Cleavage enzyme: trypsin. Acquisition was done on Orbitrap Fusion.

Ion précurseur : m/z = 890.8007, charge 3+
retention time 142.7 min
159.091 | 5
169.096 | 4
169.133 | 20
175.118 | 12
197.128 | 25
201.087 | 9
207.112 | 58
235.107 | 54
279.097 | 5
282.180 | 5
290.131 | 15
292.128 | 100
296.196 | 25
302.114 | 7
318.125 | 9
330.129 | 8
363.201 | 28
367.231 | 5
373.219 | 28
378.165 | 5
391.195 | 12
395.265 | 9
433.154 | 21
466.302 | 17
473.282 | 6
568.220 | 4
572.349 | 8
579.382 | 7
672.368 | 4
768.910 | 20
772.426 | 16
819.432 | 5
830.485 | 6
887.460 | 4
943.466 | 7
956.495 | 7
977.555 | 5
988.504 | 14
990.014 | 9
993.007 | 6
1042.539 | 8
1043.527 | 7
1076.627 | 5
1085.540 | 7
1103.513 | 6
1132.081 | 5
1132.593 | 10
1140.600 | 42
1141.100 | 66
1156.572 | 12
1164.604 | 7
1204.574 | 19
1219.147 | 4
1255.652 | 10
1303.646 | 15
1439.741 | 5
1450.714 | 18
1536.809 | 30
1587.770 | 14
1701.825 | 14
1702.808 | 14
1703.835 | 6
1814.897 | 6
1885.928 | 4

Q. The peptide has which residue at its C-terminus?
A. R = arginine.

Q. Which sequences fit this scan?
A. SFGVPVVVAINHFVTDTDAEVQAVR
Match probability: 0.99

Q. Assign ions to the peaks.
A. y1 (175.118), y4 (473.282), y5 (572.349), y7 (772.426), y8 (887.460), y9 (988.504), y11 (1204.574), y12 (1303.646), y13 (1450.714), y14 (1587.770), y15 (1701.825), y16 (1814.897), y17 (1885.928), y17 2+ (943.466), y18 2+ (993.007), y19 2+ (1042.539), y21 2+ (1140.600), b2 (235.107), b3 (292.128), b4 (391.195), y21-NH3 2+ (1132.081), a2 (207.112), a4 (363.201), int. VP-CO (169.133), int. VP (197.128), int. AE (201.087), int. VPV (296.196), int. VPVV (395.265), int. PVVVA (466.302), int. PVVVAI (579.382), y21 2+ M+1 (1141.100)
Likely interfering peptide: MWDYVAEELPALVAEHFAIDPTR (3+, m/z 891.77): b2 (318.125), y3 (373.219), b3 (433.154), y6 (672.368), y7 (819.432), y8 (956.495), y9 (1085.540), y10 (1156.572), y14 (1536.809)